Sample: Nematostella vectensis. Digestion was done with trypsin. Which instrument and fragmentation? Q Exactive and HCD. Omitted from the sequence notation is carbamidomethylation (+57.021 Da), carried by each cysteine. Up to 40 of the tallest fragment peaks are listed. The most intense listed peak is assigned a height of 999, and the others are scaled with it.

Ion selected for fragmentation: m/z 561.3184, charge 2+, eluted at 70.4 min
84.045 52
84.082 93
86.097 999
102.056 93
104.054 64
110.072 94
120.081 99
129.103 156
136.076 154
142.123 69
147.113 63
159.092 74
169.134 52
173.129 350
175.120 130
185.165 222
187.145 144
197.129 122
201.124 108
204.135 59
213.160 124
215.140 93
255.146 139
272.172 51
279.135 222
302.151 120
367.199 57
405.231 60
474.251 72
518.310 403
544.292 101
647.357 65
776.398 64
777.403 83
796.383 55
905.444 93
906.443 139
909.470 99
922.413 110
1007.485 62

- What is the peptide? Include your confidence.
  IVIGDSAVYGK, 99%

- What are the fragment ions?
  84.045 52 n/a
84.082 93 immonium K-NH3
86.097 999 immonium L/I
102.056 93 n/a
104.054 64 n/a
110.072 94 n/a
120.081 99 n/a
129.103 156 y1-H2O
136.076 154 immonium Y
142.123 69 n/a
147.113 63 y1
159.092 74 n/a
169.134 52 n/a
173.129 350 n/a
175.120 130 n/a
185.165 222 a2
187.145 144 n/a
197.129 122 n/a
201.124 108 n/a
204.135 59 y2
213.160 124 b2
215.140 93 n/a
255.146 139 n/a
272.172 51 n/a
279.135 222 n/a
302.151 120 n/a
367.199 57 y3
405.231 60 n/a
474.251 72 n/a
518.310 403 n/a
544.292 101 n/a
647.357 65 n/a
776.398 64 n/a
777.403 83 n/a
796.383 55 y8
905.444 93 n/a
906.443 139 n/a
909.470 99 y9
922.413 110 n/a
1007.485 62 n/a

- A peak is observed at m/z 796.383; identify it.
  Ion: y8. m/z: 796.383. Corresponds to the last 8 residues (GDSAVYGK), charge 1+.

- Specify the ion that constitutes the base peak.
  For m/z 86.097, the assignment is immonium L/I: the immonium ion of leucine or isoleucine.